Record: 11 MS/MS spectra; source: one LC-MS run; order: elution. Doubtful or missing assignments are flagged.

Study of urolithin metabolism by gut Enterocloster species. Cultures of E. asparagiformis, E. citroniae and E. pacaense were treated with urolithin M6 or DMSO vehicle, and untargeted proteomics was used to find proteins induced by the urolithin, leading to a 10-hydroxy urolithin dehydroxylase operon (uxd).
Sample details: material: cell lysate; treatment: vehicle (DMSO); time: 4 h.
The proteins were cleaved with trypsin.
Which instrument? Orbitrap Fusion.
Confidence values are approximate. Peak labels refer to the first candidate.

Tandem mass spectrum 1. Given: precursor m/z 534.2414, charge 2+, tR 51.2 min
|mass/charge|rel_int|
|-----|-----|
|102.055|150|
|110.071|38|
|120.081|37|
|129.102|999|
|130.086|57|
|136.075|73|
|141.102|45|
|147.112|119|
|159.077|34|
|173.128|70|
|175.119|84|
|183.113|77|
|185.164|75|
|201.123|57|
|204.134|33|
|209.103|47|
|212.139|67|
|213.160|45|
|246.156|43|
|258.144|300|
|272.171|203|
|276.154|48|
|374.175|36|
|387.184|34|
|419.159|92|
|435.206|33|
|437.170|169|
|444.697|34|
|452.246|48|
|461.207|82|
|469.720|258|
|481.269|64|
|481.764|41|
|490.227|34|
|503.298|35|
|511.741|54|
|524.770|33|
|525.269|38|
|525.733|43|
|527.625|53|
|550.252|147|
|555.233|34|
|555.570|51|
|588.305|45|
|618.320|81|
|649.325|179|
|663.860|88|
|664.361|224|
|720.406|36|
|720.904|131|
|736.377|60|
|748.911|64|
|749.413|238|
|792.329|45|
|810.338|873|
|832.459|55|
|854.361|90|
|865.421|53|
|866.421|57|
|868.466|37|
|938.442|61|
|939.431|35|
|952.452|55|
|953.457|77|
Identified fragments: none
Peptide: no confident match
Precursor neutral mass: 1066.468 Da

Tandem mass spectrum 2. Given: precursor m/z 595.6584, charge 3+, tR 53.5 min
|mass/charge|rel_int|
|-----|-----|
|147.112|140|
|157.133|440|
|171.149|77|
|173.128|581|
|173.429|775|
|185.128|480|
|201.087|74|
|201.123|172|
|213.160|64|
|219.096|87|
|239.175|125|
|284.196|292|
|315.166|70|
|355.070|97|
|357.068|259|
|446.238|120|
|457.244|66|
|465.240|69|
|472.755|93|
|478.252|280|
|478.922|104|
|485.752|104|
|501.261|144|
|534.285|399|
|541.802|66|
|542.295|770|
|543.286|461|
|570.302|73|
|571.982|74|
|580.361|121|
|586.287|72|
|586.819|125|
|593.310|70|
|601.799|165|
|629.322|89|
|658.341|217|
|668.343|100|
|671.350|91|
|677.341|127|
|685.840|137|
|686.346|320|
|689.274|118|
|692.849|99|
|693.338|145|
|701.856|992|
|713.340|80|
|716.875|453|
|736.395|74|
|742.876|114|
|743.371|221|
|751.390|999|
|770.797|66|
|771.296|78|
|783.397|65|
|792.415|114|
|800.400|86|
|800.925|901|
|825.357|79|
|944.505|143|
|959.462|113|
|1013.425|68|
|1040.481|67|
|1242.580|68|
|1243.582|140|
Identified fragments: 147.112 is y1; 446.238 is y4; 959.462 is y9; 601.799 is y11++; 658.341 is y12++; 701.856 is y13++; 751.390 is y14++; 501.261 is y14+++; 800.925 is y15++; 534.285 is y15+++; 571.982 is y16+++; 185.128 is b2; 284.196 is b3; 315.166 is y3-NH3; 692.849 is y13-H2O++; 693.338 is y13-NH3++; 742.876 is y14-NH3++; 792.415 is y15-NH3++; 157.133 is a2; 173.128 is int(SL-CO); 201.123 is int(SL); 213.160 is int(LV)
Peptide: ALVVSLDKNAGRN[Deamidated]NQGK (prob. 75%) or ALVVSLDKN[Deamidated]AGRNNQGK (prob. 15%) or ALVVSLDKNAGRNN[Deamidated]QGK (prob. 5%)
Positional isomers that this scan does not fully resolve.
Precursor neutral mass: 1783.953 Da

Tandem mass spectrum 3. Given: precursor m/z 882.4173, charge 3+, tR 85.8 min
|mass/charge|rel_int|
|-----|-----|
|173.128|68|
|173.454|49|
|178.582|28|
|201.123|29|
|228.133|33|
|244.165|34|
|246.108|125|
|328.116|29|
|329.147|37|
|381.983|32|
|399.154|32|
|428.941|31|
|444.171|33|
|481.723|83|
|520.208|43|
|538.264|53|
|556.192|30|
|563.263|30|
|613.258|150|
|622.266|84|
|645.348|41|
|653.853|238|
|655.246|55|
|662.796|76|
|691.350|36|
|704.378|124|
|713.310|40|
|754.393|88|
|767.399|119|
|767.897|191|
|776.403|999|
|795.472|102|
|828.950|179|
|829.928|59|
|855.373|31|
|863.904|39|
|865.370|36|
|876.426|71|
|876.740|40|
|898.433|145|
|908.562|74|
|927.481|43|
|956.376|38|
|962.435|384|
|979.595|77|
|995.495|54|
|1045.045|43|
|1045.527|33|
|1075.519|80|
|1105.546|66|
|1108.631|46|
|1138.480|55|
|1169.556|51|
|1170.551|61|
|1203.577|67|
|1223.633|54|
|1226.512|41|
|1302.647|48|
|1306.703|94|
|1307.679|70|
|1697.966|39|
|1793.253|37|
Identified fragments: 962.435 is y8; 481.723 is y8++; 1075.519 is y9; 538.264 is y9++; 1203.577 is y10; 1302.647 is y11; 995.495 is y18++; 655.246 is b6; 956.376 is b9; 622.266 is b12++; 898.433 is y8-CH4SO; 520.208 is b10-H2O++; 1138.480 is b11-H2O; 613.258 is b12-H2O++; 662.796 is b13-H2O++
Peptide: C[+58.0055]AADHVAETTVSVVQLPNDEM[+15.9949]KGR as its M+1 isotope (prob. 90%)
Precursor neutral mass: 2644.230 Da (M+1 peak)

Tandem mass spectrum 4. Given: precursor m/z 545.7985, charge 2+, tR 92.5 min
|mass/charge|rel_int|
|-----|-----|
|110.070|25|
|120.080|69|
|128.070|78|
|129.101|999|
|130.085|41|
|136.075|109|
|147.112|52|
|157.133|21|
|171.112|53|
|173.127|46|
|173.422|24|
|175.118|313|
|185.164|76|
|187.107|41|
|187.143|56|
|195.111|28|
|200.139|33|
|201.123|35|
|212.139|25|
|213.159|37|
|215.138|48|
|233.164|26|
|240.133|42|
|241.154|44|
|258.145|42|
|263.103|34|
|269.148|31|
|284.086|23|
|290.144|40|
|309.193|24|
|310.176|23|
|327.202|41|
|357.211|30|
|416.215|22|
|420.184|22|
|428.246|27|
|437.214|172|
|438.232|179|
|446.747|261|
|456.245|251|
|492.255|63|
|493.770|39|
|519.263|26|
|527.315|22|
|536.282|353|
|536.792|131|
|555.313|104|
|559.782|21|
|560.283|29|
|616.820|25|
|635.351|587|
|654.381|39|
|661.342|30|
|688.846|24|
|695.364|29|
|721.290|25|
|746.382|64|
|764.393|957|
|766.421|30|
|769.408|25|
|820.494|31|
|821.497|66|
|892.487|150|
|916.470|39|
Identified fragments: 175.118 is y1; 290.144 is y2; 437.214 is y3; 536.282 is y4; 635.351 is y5; 764.393 is y6; 892.487 is y7; 446.747 is y7++; 327.202 is b3; 456.245 is b4; 555.313 is b5; 654.381 is b6; 916.470 is b8; 420.184 is y3-NH3; 746.382 is y6-H2O; 309.193 is b3-H2O; 310.176 is b3-NH3; 438.232 is b4-H2O; 171.112 is a2; 428.246 is a4; 527.315 is a5; 536.792 is prec-H2O++; 240.133 is int(KE-H2O); 258.145 is int(KE); 263.103 is int(FD); 357.211 is int(KEV); 120.080 is F immonium
Peptide: [Formyl]-GIKEVVFDR (prob. 85%)
Cleavages seen: 7 of 8 | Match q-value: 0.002 | Precursor neutral mass: 1089.582 Da

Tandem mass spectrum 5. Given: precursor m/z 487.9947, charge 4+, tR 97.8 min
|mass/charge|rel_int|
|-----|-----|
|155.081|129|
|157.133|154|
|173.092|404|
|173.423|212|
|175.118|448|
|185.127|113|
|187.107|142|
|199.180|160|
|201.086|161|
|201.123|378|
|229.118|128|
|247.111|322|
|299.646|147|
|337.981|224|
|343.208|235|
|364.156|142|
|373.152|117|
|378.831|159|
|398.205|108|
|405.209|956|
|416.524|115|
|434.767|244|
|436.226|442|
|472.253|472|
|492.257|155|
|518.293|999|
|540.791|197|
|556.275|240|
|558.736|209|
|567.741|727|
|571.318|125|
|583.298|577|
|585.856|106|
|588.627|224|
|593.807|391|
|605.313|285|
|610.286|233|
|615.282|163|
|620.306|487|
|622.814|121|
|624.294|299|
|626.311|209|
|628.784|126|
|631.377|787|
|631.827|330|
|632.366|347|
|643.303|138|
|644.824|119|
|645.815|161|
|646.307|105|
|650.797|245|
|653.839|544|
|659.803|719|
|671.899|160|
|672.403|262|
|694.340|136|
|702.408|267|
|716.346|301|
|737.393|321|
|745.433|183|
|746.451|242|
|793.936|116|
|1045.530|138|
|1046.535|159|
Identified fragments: 175.118 is y1; 405.209 is y3; 518.293 is y4; 631.377 is y5; 702.408 is y6; 605.313 is y10++; 653.839 is y11++; 398.205 is b4; 556.275 is b6; 643.303 is b7; 567.741 is b11++; 659.803 is b13++; 716.346 is b14++; 644.824 is y11-H2O++; 558.736 is b11-H2O++; 615.282 is b12-H2O++; 650.797 is b13-H2O++; 155.081 is int(PG); 157.133 is int(IA-CO); 185.127 is int(IA)
Peptide: KPGDTGSPEVQIAILTER and a calcium ion in place of two protons (+37.947 Da), position not fixed by the fragments (prob. 90%)
Precursor neutral mass: 1947.950 Da

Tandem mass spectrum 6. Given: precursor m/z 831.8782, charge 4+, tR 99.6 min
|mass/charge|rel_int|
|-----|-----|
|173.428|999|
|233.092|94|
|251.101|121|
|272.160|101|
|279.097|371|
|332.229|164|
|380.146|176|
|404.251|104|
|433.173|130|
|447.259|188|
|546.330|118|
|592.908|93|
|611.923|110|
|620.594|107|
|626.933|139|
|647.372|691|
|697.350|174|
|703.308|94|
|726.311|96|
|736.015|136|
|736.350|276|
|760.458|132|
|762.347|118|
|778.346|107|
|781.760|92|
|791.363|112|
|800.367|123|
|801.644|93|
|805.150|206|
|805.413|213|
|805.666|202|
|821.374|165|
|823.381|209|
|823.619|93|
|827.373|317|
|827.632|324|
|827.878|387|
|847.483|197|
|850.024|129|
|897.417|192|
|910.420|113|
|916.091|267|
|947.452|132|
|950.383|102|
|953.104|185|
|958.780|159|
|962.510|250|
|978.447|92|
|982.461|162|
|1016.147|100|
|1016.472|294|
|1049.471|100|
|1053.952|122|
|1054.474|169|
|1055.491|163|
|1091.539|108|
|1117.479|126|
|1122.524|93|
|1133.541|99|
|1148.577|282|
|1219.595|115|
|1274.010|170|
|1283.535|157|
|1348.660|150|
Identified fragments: 332.229 is y3; 447.259 is y4; 546.330 is y5; 647.372 is y6; 760.458 is y7; 847.483 is y8; 962.510 is y9; 1148.577 is y11; 947.452 is y18++; 916.091 is y27+++; 958.780 is y28+++; 982.461 is y29+++; 1016.147 is y30+++; 1054.474 is y31+++; 279.097 is b2; 380.146 is b3; 1117.479 is b22++; 910.420 is y17-NH3++; 433.173 is b4-H2O; 1274.010 is b25-H2O++; 251.101 is a2; 827.373 is prec-H2O++++; 827.632 is prec-NH3++++; 827.878 is prec-NH3++++ iso1
Peptide: YDTAQGGYAGVYGQGLHTVEAGEDSITVDGKK and a calcium ion in place of two protons (+37.947 Da), position not fixed by the fragments (prob. 90%)
Precursor neutral mass: 3323.484 Da

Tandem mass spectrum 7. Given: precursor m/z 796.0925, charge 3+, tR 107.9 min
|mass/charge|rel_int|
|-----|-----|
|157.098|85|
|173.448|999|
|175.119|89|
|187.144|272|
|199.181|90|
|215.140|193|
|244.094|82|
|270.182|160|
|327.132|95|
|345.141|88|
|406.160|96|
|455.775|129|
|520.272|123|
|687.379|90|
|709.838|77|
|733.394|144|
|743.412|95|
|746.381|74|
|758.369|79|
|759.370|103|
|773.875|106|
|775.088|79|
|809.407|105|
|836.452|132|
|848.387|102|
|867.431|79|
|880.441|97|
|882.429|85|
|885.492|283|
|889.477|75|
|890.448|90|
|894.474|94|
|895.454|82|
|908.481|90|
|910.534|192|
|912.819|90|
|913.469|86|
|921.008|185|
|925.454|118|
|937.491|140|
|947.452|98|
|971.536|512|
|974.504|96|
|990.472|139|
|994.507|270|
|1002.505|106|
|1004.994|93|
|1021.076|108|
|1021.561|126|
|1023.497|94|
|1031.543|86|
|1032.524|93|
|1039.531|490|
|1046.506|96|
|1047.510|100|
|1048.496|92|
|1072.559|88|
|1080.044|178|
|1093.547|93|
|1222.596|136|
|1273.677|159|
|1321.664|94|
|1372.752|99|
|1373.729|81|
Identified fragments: 175.119 is y1; 687.379 is y6; 1031.543 is y9; 1273.677 is y11; 1372.752 is y12; 743.412 is y13++; 885.492 is y16++; 921.008 is y17++; 971.536 is y18++; 1021.076 is y19++; 244.094 is b3; 345.141 is b4; 327.132 is b4-H2O; 882.429 is b10-H2O
Peptide: AGDTVTAGQVLVEIDTKQVDAVR as its M+1 isotope (prob. 99%)
Cleavages seen: 11 of 22 | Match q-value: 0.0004 | Precursor neutral mass: 2385.256 Da (M+1 peak)

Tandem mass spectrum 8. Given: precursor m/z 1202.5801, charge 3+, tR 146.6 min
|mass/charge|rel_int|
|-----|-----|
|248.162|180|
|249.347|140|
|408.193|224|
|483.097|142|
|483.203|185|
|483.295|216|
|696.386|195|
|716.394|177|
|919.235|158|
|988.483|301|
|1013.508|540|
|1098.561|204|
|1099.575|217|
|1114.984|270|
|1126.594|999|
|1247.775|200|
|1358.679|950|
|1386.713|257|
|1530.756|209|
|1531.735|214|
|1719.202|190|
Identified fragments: 248.162 is y2; 696.386 is y6; 988.483 is y8; 1358.679 is y12; 1013.508 is b9; 1126.594 is b10; 1386.713 is b12; 408.193 is int(PYF)
Peptide: TRPEVVEAMLPYFSEYYGNPSSVYEFSTITK as its M+1 isotope (prob. 60%)
Precursor neutral mass: 3604.718 Da (M+1 peak)

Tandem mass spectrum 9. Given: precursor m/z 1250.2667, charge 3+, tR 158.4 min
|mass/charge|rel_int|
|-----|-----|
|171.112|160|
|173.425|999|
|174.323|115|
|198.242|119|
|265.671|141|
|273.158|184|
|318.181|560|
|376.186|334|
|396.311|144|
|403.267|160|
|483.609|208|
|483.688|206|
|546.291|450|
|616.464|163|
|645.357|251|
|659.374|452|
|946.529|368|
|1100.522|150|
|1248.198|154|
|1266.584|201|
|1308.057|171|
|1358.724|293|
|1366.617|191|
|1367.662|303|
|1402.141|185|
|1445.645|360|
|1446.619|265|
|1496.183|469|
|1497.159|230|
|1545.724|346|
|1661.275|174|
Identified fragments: 1358.724 is y13; 1266.584 is y24++; 1366.617 is y26++; 1402.141 is y27++; 1445.645 is y28++; 1496.183 is y29++; 1545.724 is y30++; 171.112 is b2; 318.181 is b3; 546.291 is b5; 659.374 is b6; 946.529 is b9; 376.186 is int(FID)
Peptide: AVFIDIVTSAAEEAEEAAAEEEDPVTN[Deamidated]GTIEKVDGK (prob. 85%)
Cleavages seen: 10 of 35 | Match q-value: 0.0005 | Precursor neutral mass: 3747.778 Da

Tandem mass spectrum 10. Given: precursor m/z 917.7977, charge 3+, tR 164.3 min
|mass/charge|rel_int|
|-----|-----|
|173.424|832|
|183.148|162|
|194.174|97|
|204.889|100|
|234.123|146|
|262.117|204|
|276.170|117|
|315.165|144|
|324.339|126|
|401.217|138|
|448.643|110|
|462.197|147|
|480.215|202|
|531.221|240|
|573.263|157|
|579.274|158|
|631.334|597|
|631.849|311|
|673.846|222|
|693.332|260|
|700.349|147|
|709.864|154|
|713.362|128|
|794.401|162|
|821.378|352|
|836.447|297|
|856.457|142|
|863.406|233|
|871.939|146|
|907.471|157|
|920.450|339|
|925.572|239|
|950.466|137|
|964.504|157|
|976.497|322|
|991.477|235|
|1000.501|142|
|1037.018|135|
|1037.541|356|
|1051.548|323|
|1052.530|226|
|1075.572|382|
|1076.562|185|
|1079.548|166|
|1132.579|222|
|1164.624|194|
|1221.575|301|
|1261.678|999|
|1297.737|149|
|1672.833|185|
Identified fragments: 480.215 is y4; 579.274 is y5; 693.332 is y6; 821.378 is y7; 920.450 is y8; 991.477 is y9; 1221.575 is y11; 700.349 is b6; 863.406 is b7; 976.497 is b8; 1075.572 is b9; 1132.579 is b10; 673.846 is b12++; 315.165 is y3-H2O; 462.197 is y4-H2O; 871.939 is b16-H2O++; 907.471 is b17-H2O++
Peptide: K[Carboxymethyl]VGEDIYIVGVDALTEAVQNVM[Oxidation]EGK (prob. 70%)
Precursor neutral mass: 2750.371 Da

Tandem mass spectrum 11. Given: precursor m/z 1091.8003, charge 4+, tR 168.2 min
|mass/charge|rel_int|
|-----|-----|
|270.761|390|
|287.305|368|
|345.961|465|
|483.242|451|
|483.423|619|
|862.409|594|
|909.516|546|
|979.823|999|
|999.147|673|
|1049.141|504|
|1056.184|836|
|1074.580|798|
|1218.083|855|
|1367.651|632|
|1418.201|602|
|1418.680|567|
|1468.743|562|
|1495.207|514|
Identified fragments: 1218.083 is y21++; 1367.651 is y24++; 1418.201 is y25++; 1074.580 is b9
Peptide: KVNEDIYLVGVDALTEAVQN[Deamidated]VLEDKQTGTVFNDHFSQAR (prob. 30%) or KVNEDIYLVGVDALTEAVQNVLEDKQTGTVFN[Deamidated]DHFSQAR (prob. 20%)
Positional isomers that this scan does not fully resolve.
Precursor neutral mass: 4363.172 Da